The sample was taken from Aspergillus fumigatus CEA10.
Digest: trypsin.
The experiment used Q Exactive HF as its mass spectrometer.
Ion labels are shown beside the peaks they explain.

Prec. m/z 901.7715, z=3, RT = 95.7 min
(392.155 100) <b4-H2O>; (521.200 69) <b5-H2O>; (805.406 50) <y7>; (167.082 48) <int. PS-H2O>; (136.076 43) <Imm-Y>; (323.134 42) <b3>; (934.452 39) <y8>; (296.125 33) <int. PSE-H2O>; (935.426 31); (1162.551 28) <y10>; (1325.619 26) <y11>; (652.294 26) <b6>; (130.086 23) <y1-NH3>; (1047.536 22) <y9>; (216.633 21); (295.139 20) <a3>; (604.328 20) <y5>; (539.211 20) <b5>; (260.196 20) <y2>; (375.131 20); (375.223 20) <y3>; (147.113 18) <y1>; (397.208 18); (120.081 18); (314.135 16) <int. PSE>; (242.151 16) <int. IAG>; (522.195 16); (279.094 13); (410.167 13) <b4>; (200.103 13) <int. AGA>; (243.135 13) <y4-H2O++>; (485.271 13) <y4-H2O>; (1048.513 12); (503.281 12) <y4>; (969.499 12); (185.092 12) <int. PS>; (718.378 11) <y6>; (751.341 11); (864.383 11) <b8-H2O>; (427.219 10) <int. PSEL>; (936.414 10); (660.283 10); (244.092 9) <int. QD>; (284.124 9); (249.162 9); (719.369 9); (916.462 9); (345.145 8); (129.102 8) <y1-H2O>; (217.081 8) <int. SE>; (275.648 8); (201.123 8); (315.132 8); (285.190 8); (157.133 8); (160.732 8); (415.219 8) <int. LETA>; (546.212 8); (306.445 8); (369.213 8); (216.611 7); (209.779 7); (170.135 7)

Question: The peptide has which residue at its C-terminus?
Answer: The residue is lysine (K).

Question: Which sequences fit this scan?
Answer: (pyro)-QNPSELETAIAGALYDLESNTQDLK 0.99

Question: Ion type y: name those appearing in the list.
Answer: y1, y2, y3, y4, y5, y6, y7, y8, y9, y10 and y11.

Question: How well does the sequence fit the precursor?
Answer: theoretical_mz=901.7714; error=+0.1 ppm.